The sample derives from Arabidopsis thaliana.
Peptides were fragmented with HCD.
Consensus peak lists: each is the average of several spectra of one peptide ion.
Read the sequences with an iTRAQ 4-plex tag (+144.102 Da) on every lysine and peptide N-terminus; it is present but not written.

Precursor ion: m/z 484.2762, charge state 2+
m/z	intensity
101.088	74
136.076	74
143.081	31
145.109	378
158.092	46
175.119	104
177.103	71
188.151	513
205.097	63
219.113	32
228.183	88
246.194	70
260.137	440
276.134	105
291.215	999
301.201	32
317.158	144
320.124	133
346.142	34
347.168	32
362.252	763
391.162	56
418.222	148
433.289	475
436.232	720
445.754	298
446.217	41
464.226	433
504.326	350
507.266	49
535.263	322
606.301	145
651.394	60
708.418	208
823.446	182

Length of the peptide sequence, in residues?
A total of 7 residues.

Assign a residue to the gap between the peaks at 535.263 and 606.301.
Measured gap 71.038 versus residue mass 71.037: a match to alanine (A).

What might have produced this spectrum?
DGFAAAK
Chance of being right: 0.99

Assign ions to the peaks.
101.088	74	n/a
136.076	74	n/a
143.081	31	int AA
145.109	378	cleaved tag
158.092	46	n/a
175.119	104	n/a
177.103	71	int GF-CO
188.151	513	n/a
205.097	63	int GF
219.113	32	int FA
228.183	88	n/a
246.194	70	n/a
260.137	440	b1+
276.134	105	int GFA
291.215	999	y1+
301.201	32	n/a
317.158	144	b2+
320.124	133	n/a
346.142	34	n/a
347.168	32	int GFAA
362.252	763	y2+
391.162	56	n/a
418.222	148	n/a
433.289	475	y3+
436.232	720	a3+
445.754	298	n/a
446.217	41	b3-H2O+
464.226	433	b3+
504.326	350	y4+
507.266	49	a4+
535.263	322	b4+
606.301	145	b5+
651.394	60	y5+
708.418	208	y6+
823.446	182	n/a

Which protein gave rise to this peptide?
Probable ribose-5-phosphate isomerase 3, chloroplastic (RPI3, Q9S726), residues 236 to 242.

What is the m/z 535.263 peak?
Ion: b4+. m/z: 535.263. Corresponds to the first 4 residues (DGFA), charge 1+.

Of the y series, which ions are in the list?
y1, y2, y3, y4, y5 and y6.

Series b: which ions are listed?
b1, b2, b3, b4 and b5.